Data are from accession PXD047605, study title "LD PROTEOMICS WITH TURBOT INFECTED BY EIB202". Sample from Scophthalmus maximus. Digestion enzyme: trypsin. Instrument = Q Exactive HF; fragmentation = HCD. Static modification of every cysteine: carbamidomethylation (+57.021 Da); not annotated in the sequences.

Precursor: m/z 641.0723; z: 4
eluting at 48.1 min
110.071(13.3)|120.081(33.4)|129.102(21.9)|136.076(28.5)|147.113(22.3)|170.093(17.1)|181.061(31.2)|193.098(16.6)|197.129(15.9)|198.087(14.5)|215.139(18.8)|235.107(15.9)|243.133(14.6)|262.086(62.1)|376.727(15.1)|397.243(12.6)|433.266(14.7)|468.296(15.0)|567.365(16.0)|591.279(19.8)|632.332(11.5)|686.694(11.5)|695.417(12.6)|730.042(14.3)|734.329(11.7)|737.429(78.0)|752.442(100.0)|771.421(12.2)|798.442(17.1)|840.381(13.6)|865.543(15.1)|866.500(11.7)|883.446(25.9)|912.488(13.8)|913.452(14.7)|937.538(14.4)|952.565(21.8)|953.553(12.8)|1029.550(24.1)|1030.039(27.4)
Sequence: NM[Oxidation]LESFEERPFAAASIGQVHLAK, 90%
Elemental formula: C113H177N31O35S | Theoretical neutral mass: 2560.2744 Da | Error: -5.6 ppm | Backbone bonds with an ion: 11 of 22 | Observed mass: 2560.260 Da | Residues the ladder does not order: N1-M2, L3-E4, S5-F6, E7-A12, H20-A22
Assigned peaks:
110.07,imm(H)
120.08,imm(F)
129.10,y1-H2O
147.11,y1
198.09,b2-CH4SO
215.14,LE-CO internal
235.11,SF internal
243.13,LE internal
262.09,b2
376.73,y7^2+
433.27,y8^2+
468.30,y4
567.37,y5
686.69,y19^3+
695.42,y6
734.33,b12^2+
752.44,y7
840.38,b15-NH3^2+
912.49,y17^2+
952.57,y9
1029.55,y19^2+